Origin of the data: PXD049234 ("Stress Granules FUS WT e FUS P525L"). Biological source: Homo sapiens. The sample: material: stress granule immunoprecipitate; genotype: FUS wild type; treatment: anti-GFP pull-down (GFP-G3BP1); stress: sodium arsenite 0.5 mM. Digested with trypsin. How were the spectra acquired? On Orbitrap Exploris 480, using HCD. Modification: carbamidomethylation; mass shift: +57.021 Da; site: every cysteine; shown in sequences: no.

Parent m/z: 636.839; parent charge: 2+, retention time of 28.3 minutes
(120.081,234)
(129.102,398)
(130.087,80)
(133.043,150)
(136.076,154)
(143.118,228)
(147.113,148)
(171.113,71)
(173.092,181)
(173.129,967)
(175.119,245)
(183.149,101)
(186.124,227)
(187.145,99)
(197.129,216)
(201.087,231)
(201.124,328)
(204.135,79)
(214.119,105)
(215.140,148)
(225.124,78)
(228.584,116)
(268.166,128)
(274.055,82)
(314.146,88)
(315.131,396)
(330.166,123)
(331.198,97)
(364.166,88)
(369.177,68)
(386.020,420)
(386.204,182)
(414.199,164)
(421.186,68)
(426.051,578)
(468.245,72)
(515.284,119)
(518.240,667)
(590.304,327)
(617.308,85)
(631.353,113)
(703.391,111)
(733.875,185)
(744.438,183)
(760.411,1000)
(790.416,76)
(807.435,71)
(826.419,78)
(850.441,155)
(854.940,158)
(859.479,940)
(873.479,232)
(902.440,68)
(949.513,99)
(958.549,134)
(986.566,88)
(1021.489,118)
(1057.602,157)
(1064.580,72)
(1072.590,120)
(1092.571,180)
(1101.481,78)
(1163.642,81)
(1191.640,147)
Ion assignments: 175.12: y1+ +R | 590.30: y5+ | 703.39: y6+ +I | 760.41: y7+ +G | 859.48: y8+ +V | 958.55: y9+ +V | 1072.59: y10+ +N | 201.09: b2+ +AE | 315.13: b3+ +N | 414.20: b4+ +V | 173.09: a2+ | 386.20: a4+
Peptide call: AENVVGIGTWAR 99%
Formula: C56H89N17O17
Matched intensity: 31%
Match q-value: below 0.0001
Order not fixed by the main ion series: A1-E2, G8-A11